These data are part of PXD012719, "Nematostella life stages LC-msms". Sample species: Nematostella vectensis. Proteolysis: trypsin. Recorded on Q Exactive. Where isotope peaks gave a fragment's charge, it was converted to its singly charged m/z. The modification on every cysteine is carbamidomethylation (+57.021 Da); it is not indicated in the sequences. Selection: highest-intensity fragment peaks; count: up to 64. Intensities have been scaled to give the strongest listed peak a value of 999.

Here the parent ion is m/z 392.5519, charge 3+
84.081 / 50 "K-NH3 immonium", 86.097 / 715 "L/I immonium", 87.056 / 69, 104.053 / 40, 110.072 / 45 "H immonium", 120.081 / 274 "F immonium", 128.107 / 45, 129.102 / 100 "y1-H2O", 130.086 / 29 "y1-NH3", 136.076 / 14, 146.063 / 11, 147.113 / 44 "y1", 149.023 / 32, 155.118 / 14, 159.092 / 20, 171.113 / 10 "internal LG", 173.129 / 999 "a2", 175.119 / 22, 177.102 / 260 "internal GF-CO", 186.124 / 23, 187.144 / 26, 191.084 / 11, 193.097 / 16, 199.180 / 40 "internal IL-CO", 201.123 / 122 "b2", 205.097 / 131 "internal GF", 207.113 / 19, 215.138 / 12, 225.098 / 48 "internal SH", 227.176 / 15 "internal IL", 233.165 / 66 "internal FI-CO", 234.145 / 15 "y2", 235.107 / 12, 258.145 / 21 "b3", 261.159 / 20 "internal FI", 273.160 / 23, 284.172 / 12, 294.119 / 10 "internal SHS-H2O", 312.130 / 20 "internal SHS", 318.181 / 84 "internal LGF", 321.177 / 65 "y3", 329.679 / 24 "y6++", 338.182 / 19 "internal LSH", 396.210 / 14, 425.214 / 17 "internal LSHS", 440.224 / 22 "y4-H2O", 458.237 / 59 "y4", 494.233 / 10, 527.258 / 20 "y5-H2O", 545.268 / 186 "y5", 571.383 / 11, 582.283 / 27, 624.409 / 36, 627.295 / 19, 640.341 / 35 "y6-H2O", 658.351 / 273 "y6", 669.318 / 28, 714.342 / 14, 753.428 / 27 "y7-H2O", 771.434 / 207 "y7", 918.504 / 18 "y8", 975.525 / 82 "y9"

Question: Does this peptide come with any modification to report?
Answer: None.

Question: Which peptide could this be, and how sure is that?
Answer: SLGFILSHSSK
Confidence in the match: confident
Next best: n/a

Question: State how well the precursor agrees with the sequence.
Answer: The theoretical m/z is 392.5522, which gives an error of -0.6 ppm.